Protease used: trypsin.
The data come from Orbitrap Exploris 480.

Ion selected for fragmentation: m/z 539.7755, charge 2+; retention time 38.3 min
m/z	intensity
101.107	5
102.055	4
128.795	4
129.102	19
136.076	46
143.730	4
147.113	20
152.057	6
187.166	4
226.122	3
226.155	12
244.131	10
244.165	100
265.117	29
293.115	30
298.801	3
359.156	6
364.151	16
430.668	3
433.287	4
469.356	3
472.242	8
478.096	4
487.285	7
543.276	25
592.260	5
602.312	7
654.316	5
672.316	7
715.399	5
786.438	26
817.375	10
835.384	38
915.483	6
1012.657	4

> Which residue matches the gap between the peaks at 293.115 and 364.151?
Subtraction gives 71.036, which matches the residue mass of alanine (A) (71.037).

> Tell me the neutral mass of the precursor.
Subtract 1.00728 from the m/z and multiply the result by 2: 1077.536 Da.

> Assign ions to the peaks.
147.113  y1
244.165  y2
487.285  y4
602.312  y5
715.399  y6
786.438  y7
915.483  y8
293.115  b2
364.151  b3
592.260  b5
835.384  b7
129.102  y1-H2O
226.155  y2-H2O
817.375  b7-H2O
265.117  a2
244.131  int DK
359.156  int DKD
472.242  int LDKD
101.107  imm. K
102.055  imm. E
136.076  imm. Y

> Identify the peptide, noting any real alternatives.
#1 YEALDKDPK (confidence 99%)

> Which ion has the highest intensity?
Assignment for m/z 244.165: y2, i.e. the last 2 residues (PK), charge 1+.

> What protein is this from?
Protein CBP3, mitochondrial (CBP3, P21560), residues 314 to 322.

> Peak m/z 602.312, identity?
The signal at m/z 602.312 is annotated y5: the last 5 residues (DKDPK), charge 1+.